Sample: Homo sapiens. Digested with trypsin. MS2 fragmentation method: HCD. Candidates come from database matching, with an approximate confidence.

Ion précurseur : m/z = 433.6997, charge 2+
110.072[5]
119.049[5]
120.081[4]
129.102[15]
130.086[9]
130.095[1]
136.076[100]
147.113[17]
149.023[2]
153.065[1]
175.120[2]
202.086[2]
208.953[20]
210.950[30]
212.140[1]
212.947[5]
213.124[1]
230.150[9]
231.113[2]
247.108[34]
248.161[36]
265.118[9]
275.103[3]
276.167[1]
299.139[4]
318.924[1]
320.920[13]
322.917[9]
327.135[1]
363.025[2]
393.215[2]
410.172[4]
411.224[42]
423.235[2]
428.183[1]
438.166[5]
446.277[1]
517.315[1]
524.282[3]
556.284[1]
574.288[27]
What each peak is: {"y1+ +K": 147.113, "y2+ +T": 248.161, "y3+ +Y": 411.224, "y4+ +Y": 574.288, "y1-H2O+": 129.102, "y1-NH3+": 130.086, "y2-H2O+": 230.150, "y3-H2O+": 393.215, "y4-H2O+": 556.284, "b2-H2O+": 275.103, "b3-H2O+": 438.166, "a2+": 265.118, "a3+": 428.183, "int YY-CO": 299.139, "int YY": 327.135, "imm Y": 136.076}
Leading candidate: EYYYTK
Confidence: 0.98
Chemical formula: C42H55N7O13 | Monoisotopic mass: 865.3858 Da | Error: -1.1 ppm | Share of listed intensity explained: 65% | Bond coverage: 4 of 5 | Source protein: COP9 signalosome complex subunit 6 (COPS6, Q7L5N1) | Location: 103-108 | Taxon: Homo sapiens | Observed mass: 865.385 Da